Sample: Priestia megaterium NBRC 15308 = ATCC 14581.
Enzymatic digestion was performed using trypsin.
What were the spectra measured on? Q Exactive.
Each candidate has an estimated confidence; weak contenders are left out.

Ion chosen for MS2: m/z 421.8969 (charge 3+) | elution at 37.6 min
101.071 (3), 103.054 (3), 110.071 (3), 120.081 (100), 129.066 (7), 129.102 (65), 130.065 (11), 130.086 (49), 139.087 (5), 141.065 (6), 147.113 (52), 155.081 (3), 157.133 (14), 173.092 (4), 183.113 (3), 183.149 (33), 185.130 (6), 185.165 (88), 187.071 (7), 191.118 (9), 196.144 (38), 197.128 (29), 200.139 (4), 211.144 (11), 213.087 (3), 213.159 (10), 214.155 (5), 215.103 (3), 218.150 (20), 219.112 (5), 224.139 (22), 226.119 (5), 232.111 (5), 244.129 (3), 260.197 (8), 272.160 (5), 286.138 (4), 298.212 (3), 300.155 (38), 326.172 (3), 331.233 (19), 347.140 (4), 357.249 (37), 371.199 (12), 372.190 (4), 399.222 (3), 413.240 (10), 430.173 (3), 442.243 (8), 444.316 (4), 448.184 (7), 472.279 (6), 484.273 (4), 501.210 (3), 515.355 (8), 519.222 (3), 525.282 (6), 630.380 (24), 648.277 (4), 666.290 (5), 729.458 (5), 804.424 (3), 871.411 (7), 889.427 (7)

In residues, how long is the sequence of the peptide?
11 residues in total.

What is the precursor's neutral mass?
1262.669 Da = 3 × (m/z − 1.00728).

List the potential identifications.
- QLFATCKDPIK (99%)

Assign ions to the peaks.
147.113 -> y1 | 260.197 -> y2 | 357.249 -> y3 | 472.279 -> y4 | 804.424 -> y7 | 129.102 -> y1-H2O | 130.086 -> y1-NH3 | 224.139 -> b2-H2O | 372.190 -> b3-NH3 | 442.243 -> b4-H2O | 889.427 -> b8-H2O | 101.071 -> a1 | 214.155 -> a2 | 326.172 -> internal DPI | 347.140 -> internal CKD | 448.184 -> internal TCKD | 120.081 -> imm(F)
Probably mixed in: IVDAILAK (2+), giving 213.159 -> b2 | 218.150 -> y2 | 331.233 -> y3 | 399.222 -> b4 | 444.316 -> y4 | 515.355 -> y5 | 630.380 -> y6